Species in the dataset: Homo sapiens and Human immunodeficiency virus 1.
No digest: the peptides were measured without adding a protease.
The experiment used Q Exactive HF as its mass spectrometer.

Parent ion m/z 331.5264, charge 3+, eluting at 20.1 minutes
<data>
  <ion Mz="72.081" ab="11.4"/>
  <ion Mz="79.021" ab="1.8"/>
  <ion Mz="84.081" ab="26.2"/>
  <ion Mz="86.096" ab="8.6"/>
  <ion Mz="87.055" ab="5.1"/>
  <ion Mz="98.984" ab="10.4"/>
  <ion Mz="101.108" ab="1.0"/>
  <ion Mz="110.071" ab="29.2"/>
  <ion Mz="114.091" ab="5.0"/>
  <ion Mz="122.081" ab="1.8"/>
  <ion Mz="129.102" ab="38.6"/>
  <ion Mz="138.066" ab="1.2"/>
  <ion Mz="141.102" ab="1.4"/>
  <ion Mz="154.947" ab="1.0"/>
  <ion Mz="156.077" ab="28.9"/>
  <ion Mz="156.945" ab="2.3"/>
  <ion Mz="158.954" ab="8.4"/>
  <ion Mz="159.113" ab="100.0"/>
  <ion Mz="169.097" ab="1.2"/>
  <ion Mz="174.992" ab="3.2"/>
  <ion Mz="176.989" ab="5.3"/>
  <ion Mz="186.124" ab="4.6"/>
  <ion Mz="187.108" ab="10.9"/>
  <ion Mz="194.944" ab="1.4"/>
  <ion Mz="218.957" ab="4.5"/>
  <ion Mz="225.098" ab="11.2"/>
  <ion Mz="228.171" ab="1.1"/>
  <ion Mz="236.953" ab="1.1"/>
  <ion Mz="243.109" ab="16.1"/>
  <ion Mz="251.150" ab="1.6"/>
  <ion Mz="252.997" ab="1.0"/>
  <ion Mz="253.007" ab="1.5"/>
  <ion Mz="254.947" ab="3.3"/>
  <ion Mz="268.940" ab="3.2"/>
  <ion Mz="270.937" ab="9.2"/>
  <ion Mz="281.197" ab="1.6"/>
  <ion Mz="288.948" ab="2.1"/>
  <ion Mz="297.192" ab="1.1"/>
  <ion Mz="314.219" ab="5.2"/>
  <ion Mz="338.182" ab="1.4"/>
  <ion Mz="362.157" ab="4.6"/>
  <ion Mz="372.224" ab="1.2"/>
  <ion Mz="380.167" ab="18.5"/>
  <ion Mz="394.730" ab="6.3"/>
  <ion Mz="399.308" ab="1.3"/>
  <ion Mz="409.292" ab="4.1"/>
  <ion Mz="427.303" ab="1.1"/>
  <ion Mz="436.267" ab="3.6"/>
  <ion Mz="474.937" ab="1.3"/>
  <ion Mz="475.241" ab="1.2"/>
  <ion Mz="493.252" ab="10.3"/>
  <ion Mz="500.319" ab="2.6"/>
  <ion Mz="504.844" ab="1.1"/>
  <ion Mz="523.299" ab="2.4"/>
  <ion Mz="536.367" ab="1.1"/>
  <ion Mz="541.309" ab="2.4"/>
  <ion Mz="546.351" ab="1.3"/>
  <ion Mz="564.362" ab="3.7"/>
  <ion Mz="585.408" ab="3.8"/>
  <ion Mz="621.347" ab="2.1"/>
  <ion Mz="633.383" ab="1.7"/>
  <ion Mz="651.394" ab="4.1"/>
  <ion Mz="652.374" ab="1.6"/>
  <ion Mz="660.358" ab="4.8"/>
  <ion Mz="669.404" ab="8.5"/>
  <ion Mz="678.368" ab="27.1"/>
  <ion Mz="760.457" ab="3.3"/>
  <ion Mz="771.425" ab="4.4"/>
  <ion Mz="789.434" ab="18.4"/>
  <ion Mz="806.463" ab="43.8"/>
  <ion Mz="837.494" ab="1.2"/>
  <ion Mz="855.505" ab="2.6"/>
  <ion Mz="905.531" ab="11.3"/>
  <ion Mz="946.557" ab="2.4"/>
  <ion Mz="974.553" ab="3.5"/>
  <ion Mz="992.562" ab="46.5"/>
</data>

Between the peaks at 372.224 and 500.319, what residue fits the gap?
Observed 128.095, residue mass 128.095, matched to lysine (K).

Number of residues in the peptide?
Residues: 9.

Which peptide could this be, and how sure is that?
{"SVKGKIHSH": "99%"}

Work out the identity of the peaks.
ion	m/z
a_2	159.113
prec	992.562
y_7	806.463
immonium H	110.071
y_1	156.077
y_6	678.368
immonium K-NH3	84.081
y_3	380.167
y_7-NH3	789.434
y_2	243.109
immonium V	72.081
y_8	905.531
y_2-H2O	225.098
b_2	187.108
y_4	493.252
immonium L/I	86.096
y_7-H2O²⁺	394.730
int(KGK)	314.219
y_6-H2O	660.358
int(KG)	186.124
y_3-H2O	362.157
int(GKIH)	436.267
b_5	500.319
y_5	621.347
int(IH)	251.150
int(IHS)	338.182
y_4-H2O	475.241
b_2-H2O	169.097
y_1-H2O	138.066
b_8	837.494
b_4	372.224
int(KGKI)	427.303
b_3-H2O	297.192
int(VK)	228.171
immonium K	101.108

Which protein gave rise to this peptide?
Fibronectin type-III domain-containing protein 3A (FNDC3A, Q9Y2H6, Homo sapiens), residues 571 to 579.

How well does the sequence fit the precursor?
+1.1 ppm, based on a calculated m/z of 331.5260.

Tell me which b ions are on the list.
b2, b4, b5 and b8.

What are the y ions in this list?
y1, y2, y3, y4, y5, y6, y7 and y8.